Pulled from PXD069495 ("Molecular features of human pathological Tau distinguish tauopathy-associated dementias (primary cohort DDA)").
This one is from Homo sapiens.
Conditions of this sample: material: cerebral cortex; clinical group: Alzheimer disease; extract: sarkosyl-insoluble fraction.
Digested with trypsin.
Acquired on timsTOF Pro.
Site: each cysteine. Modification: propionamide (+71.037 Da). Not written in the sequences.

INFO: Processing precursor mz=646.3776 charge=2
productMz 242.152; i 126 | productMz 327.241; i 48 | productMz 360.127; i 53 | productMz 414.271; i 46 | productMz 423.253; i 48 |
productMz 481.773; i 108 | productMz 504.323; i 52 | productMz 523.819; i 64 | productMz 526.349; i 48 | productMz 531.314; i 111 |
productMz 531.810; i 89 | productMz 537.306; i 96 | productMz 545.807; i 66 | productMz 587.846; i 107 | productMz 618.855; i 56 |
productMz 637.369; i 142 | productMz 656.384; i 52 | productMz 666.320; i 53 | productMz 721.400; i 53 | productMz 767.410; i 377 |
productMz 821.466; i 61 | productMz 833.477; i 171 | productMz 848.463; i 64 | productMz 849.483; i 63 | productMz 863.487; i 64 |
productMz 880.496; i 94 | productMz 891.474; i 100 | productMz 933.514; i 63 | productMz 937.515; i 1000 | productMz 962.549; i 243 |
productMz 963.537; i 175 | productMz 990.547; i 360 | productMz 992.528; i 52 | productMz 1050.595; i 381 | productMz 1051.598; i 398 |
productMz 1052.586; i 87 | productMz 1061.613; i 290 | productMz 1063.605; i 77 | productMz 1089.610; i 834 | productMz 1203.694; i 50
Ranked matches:
- AAVVALS[Phospho]LRRR: low
Measured neutral mass: 1290.741 Da
Marked peaks:
  242.152 b3
  526.349 y9-98(2+)
  637.369 precursor-18(2+)
  767.410 y5
  880.496 y6
  933.514 y7-18
  1050.595 y8
  1051.598 y8 iso1
  1203.694 y10-17